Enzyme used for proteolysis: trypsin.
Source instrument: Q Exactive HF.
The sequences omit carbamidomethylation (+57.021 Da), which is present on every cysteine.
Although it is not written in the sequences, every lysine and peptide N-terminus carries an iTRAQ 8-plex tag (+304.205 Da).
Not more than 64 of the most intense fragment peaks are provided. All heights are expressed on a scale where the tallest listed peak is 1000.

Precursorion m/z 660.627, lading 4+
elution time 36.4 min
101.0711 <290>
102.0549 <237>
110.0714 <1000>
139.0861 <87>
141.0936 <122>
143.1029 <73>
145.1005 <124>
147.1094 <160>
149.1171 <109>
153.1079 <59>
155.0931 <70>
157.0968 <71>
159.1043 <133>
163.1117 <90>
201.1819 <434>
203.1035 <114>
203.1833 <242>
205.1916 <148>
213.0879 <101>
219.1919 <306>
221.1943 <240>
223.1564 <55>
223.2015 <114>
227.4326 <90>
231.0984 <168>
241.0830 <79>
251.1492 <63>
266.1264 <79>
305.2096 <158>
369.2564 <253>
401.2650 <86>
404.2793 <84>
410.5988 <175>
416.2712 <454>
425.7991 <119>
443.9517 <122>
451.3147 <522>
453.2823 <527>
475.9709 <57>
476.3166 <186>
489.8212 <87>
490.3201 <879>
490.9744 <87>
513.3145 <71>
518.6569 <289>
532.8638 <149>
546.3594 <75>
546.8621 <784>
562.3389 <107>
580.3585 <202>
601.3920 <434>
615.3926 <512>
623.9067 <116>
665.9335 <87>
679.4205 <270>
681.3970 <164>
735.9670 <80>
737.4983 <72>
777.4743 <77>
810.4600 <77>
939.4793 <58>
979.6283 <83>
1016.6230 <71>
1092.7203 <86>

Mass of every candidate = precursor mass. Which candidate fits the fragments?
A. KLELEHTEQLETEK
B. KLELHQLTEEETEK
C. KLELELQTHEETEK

Candidate B.

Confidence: 99%
Fragment annotation:
451.31  y1
580.36  y2
681.40  y3
810.46  y4
939.48  y5
737.50  b1
369.26  b1²⁺
425.80  b2²⁺
979.63  b3
490.32  b3²⁺
1092.72  b4
546.86  b4²⁺
615.39  b5²⁺
410.60  b5³⁺
679.42  b6²⁺
453.28  b6³⁺
735.97  b7²⁺
490.97  b7³⁺
562.34  y2-H2O
777.47  b8-H2O²⁺
251.15  LH internal
101.07  immonium Q
102.05  immonium E
110.07  immonium H
305.21  intact tag